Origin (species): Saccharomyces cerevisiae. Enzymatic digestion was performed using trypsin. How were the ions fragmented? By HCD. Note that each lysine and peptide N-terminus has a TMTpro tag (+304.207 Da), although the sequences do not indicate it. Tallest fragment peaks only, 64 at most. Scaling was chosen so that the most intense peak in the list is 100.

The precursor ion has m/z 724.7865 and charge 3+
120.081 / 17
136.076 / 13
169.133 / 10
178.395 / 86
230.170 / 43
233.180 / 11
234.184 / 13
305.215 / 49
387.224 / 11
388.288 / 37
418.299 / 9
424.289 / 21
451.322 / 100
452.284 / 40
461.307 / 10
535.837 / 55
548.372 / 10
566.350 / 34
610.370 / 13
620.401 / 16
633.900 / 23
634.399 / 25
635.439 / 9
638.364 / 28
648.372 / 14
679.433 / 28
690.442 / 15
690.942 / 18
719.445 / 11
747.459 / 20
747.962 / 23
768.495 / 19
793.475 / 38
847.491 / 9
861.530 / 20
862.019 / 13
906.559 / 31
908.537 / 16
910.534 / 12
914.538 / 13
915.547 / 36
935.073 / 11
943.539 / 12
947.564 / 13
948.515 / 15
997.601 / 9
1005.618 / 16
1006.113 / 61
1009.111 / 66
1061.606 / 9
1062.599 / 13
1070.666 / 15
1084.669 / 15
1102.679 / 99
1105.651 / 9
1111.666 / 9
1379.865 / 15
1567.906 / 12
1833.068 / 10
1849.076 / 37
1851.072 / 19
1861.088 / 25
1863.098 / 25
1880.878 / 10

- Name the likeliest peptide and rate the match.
  FWKPVLNLDK (prob. 99%)

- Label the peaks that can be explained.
  y1 451.32
y7 1102.68
b3²⁺ 535.84
cleaved tag 305.22
b1 452.28
y4 793.48
y2 566.35
y5 906.56
b2 638.36
y3 679.43
b5²⁺ isotope 634.40
b5²⁺ 633.90
b7²⁺ isotope 747.96
a1 424.29
b7²⁺ 747.46
b6²⁺ isotope 690.94
imm. F 120.08
y6 1005.62
b6 1379.87
y7-H2O 1084.67
b6²⁺ 690.44
b3 1070.67
a2 610.37

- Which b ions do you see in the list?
  b1, b2, b3, b5, b6 and b7.

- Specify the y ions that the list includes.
  y1, y2, y3, y4, y5, y6 and y7.

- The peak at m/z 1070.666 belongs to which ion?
  m/z 1070.666 is due to b3, that is, the first 3 residues (FWK), charge 1+.